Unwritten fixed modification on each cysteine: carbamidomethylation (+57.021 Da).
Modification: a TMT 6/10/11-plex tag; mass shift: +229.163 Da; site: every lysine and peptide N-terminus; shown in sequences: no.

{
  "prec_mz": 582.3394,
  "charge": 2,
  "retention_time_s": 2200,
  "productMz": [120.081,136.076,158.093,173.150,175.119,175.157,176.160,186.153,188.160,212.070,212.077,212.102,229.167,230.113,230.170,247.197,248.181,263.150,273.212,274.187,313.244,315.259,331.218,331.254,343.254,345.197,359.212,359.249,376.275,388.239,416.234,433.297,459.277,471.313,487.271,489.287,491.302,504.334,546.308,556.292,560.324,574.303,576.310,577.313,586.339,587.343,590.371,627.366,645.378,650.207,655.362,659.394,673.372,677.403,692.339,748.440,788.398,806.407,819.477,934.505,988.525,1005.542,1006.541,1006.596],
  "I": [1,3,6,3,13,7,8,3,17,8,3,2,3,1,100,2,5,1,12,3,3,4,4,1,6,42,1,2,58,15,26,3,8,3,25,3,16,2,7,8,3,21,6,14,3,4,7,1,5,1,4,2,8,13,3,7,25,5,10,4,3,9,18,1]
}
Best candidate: DAASVDK
Estimated confidence: high, 99%
Explained intensity: 67%; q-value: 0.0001; Protein: Heterogeneous nuclear ribonucleoprotein D-like (Hnrnpdl, Q9Z130); Position in protein: 79-85; Observed mass: 1162.664 Da
Annotated peaks: 212.10 = internal AAS-H2O; 230.11 = internal AAS; 230.17 = cleaved tag; 345.20 = b_1; 359.25 = y_1-NH3; 376.28 = y_1; 388.24 = a_2; 416.23 = b_2; 459.28 = a_3; 487.27 = b_3; 491.30 = y_2; 546.31 = a_4; 556.29 = b_4-H2O; 574.30 = b_4; 590.37 = y_3; 645.38 = a_5; 655.36 = b_5-H2O; 659.39 = y_4-H2O; 673.37 = b_5; 677.40 = y_4; 748.44 = y_5; 788.40 = b_6; 819.48 = y_6

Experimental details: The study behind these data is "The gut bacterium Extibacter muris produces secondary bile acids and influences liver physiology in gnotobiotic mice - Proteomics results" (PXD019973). The biological material was derived from Mus musculus. Sample details: material: liver. The proteins were cleaved with trypsin. Note that the instrument was Q Exactive HF.